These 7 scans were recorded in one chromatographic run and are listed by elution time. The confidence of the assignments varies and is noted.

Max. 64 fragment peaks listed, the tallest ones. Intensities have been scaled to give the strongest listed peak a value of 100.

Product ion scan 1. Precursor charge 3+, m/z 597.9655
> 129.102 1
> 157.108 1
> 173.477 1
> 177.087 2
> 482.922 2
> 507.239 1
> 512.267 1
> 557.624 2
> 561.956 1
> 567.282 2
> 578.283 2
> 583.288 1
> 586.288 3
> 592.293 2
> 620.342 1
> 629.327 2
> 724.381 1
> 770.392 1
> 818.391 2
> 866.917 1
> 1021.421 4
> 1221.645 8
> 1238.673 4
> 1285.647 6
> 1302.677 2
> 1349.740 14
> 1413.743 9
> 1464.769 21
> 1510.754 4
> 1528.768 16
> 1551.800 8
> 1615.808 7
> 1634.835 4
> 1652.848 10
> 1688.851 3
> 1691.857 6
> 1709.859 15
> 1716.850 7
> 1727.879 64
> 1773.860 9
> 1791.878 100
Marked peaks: 177.09 y_2 | 507.24 y_5 | 512.27 b_4-H2O | 592.29 precursor-NH3^3 | 770.39 b_6-NH3 | 818.39 y_14^2 | 1221.65 b_10-CH4SO | 1285.65 b_10 | 1349.74 b_11-CH4SO | 1413.74 b_11 | 1464.77 b_12-CH4SO | 1510.75 b_12-H2O | 1528.77 b_12 | 1551.80 b_13-CH4SO | 1615.81 b_13 | 1652.85 b_14-CH4SO | 1688.85 a_14 | 1716.85 b_14 | 1791.88 precursor
Call: RPFERTITM[Oxidation]HKDSTG
P(correct): 90%

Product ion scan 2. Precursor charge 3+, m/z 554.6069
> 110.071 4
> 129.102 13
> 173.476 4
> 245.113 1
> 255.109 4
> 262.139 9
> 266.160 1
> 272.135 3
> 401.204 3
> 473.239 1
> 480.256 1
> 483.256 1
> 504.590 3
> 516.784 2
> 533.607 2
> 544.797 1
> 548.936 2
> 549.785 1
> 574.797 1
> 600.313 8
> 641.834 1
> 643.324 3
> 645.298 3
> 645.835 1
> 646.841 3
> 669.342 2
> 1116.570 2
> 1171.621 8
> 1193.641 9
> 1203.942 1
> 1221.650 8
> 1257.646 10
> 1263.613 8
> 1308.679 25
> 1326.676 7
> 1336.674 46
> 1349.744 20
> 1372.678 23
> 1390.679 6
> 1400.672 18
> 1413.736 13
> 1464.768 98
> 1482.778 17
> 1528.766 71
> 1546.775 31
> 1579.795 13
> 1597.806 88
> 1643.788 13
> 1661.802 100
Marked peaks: 110.07 H immonium | 245.11 y_2-NH3 | 255.11 b_2-NH3 | 262.14 y_2 | 272.14 b_2 | 401.20 b_6^2 | 548.94 precursor-NH3^3 | 549.79 b_9-H2O^2 | 645.30 b_5 | 1116.57 b_9 | 1263.61 b_10 | 1326.68 y_11-CH4SO | 1336.67 b_11-CH4SO | 1372.68 a_11 | 1390.68 y_11 | 1400.67 b_11 | 1464.77 b_12-CH4SO | 1482.78 y_12-CH4SO | 1528.77 b_12 | 1546.78 y_12 | 1661.80 precursor
Call: DRPFERTITM[Oxidation]HKD
P(correct): 99%

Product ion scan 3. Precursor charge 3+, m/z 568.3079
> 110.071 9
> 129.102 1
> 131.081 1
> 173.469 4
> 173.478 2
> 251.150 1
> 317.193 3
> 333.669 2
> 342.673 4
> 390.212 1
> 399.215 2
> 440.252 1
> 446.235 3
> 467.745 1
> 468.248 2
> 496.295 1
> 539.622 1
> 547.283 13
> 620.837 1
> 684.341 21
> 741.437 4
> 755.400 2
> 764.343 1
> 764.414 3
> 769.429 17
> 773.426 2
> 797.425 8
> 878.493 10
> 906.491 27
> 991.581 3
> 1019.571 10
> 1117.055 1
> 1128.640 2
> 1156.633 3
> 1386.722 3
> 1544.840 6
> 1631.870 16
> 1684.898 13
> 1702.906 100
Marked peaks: 110.07 H immonium | 131.08 a_2 | 251.15 internal HL | 317.19 y_3 | 333.67 y_6-H2O^2 | 342.67 y_6^2 | 390.21 y_7-H2O^2 | 399.22 y_7^2 | 446.24 y_4 | 467.75 y_8^2 | 547.28 y_5 | 684.34 y_6 | 741.44 a_8 | 764.41 y_14-NH3^2 | 769.43 b_8 | 797.43 y_7 | 878.49 a_9 | 906.49 b_9 | 991.58 a_10 | 1019.57 b_10 | 1128.64 a_11 | 1156.63 b_11 | 1386.72 b_13 | 1544.84 y_14 | 1702.91 precursor
Call: SAGQRLGVHLHTEARA
P(correct): 90%

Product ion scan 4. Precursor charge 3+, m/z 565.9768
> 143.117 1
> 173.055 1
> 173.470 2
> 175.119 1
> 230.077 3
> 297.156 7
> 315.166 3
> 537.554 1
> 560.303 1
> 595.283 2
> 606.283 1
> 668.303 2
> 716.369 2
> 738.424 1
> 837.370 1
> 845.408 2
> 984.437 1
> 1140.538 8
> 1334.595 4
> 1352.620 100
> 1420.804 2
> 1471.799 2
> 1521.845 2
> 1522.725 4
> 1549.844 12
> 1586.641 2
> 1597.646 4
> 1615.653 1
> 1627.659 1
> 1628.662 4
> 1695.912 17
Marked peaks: 297.16 b_5-NH3^2 | 560.30 precursor-NH3^3 | 716.37 y_7 | 738.42 b_6 | 845.41 y_8 | 1420.80 b_13 | 1471.80 y_13 | 1521.85 a_14 | 1549.84 b_14 | 1695.91 precursor
Call: [Gln->pyro-Glu]-QITQRKLEAARAAEQ
P(correct): 90%
Looks chimeric with: GDGIPDRFSGSSSGAER, charge 3, m/z 565.60; its peaks: 173.06 b_2 | 175.12 y_1 | 230.08 b_3 | 606.28 y_6 | 837.37 y_9 | 984.44 y_10 | 1140.54 y_11 | 1352.62 y_13 | 1522.73 y_15

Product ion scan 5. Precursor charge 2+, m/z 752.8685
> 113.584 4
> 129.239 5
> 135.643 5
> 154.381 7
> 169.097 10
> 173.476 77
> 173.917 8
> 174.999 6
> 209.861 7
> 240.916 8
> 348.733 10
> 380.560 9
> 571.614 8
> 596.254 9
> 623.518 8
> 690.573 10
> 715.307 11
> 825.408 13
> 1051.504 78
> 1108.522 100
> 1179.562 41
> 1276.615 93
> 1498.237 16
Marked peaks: 169.10 internal PA | 825.41 y_7 | 1051.50 y_9 | 1108.52 y_10 | 1179.56 y_11 | 1276.62 y_12
Call: LDPAGPEYTRASVE
P(correct): 90%

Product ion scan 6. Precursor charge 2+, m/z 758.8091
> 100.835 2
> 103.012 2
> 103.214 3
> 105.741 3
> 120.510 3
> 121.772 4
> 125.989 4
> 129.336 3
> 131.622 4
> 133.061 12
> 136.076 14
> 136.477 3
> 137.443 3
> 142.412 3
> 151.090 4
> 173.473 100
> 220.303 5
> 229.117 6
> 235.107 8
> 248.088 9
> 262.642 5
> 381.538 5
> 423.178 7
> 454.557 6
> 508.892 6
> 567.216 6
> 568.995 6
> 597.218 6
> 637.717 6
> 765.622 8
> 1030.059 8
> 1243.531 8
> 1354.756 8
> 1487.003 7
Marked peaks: 133.06 y_1 | 136.08 Y immonium | 229.12 b_2 | 248.09 y_2 | 597.22 y_5
Call: VEYEEAQAYADDN
P(correct): 80%

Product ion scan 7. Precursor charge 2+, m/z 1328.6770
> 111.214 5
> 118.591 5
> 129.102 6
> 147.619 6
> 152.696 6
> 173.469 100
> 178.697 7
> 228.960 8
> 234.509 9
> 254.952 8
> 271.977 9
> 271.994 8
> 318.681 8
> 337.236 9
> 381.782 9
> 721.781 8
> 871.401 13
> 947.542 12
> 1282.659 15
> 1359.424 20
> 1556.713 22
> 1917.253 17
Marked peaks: no assignments
Call: no peptide assigned

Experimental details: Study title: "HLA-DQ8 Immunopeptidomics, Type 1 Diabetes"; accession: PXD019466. Species of origin: Homo sapiens. The sample: material: B lymphoblastoid cells (EBV-transformed), HLA-DQ8 immunopurified peptides; extract: anti-HLA-DQ immunoaffinity, acid elution. Digestion: none; peptides measured without protease treatment. Source instrument: Orbitrap Fusion.